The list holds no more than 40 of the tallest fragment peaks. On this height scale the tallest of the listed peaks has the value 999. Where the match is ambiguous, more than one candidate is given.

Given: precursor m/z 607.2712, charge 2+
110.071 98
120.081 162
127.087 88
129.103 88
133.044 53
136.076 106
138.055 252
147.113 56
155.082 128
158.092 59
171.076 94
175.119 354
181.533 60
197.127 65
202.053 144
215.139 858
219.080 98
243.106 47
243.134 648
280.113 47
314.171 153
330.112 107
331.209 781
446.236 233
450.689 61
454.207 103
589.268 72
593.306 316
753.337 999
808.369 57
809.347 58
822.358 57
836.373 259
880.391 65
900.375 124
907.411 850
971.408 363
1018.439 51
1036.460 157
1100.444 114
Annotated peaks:
y1 +R: 175.119
y3 +GV: 331.209
y4 +D: 446.236
y5 +F: 593.306
y6 +C[Carbamidomethyl]: 753.337
y7 +M[Oxidation]: 900.375
y7++: 450.689
y8 +A: 971.408
y9 +E: 1100.444
b2 +LE: 243.134
b3 +A: 314.171
y1-NH3: 158.092
y7-CH4SO: 836.373
y8-CH4SO: 907.411
a2: 215.139
internal-AM[Oxidation]: 219.080
imm(F): 120.081
imm(C(cam)): 133.044
Hits:
1. LEAM[Oxidation]C[Carbamidomethyl]FDGVR [99%]
Modified residues: oxidation on M4 and carbamidomethylation on C5 | Elemental formula: C50H80N14O17S2 | Calculated mass: 1212.5267 Da | Intensity explained: 76% | Bonds covered: 8 of 9 | Residues the ladder does not order: G8-V9

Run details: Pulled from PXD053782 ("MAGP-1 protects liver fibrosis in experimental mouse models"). The sample originates from Mus musculus. Sample conditions: material: liver extracellular matrix scaffold; genotype: wild type (Mfap2+/+ littermate); treatment: carbon tetrachloride (CCl4) injection; time: 8 weeks of CCl4; extract: decellularized insoluble matrix, in-solution digest. Cleaved with trypsin. Acquired on LTQ Orbitrap Elite with HCD.